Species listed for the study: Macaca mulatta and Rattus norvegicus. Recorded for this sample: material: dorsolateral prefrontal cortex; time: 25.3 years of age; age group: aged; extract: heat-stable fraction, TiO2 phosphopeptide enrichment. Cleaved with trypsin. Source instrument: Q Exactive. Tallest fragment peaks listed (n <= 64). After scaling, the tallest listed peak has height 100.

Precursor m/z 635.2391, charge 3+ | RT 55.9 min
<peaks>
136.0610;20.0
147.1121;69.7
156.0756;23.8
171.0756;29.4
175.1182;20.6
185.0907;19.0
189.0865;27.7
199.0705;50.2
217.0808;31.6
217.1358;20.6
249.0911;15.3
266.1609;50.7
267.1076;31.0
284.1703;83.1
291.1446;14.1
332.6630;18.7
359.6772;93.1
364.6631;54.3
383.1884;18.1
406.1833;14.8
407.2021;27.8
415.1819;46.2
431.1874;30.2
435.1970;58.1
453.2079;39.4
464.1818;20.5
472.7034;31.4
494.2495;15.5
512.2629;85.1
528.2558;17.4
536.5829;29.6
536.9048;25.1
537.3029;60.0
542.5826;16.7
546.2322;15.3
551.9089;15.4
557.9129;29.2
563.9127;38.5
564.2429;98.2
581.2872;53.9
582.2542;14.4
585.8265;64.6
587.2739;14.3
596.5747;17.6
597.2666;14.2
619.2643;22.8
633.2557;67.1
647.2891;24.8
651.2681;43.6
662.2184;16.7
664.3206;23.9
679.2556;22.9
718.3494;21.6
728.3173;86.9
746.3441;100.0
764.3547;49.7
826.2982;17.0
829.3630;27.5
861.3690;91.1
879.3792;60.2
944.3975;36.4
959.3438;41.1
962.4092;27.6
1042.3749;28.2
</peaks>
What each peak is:
mz,ion
147.1121,y1
189.0865,a2
199.0705,b2-H2O
217.0808,b2
249.0911,int(TM[+15.9949])
266.1609,y2-H2O
267.1076,int(HE)
284.1703,y2
291.1446,y5-H3PO4(2+)
364.6631,y6-H3PO4(2+)
415.1819,y7-H3PO4(2+)
435.1970,b4-H2O
453.2079,b4
464.1818,y7(2+)
472.7034,y8-H3PO4(2+)
494.2495,y4-H2O
512.2629,y4
564.2429,b5-H2O
581.2872,y5-H3PO4
582.2542,b5
651.2681,b6-H3PO4
679.2556,y5
728.3173,y6-H3PO4
764.3547,b7-H3PO4
826.2982,y6
829.3630,y7-H3PO4
879.3792,b8-H3PO4
944.3975,y8-H3PO4
959.3438,b8-H2O
1042.3749,y8
Match: ESVHES[+79.9663]IDTM[+15.9949]S[+79.9663]PMHK
Confidence: good
Other possibilities: ES[+79.9663]VHESIDTM[+15.9949]S[+79.9663]PMHK, speculative
Same sequence; the site is what is uncertain.
Modified residues: phosphorylation on S6, oxidation on M10 and phosphorylation on S11
Error: +1.3 ppm
Matched intensity: 54%
Backbone bonds with an ion: 10 of 14
Precursor neutral mass: 1902.695 Da
Residues whose order the peaks leave open: E1-S2, V3-H4, S6-I7, P12-M13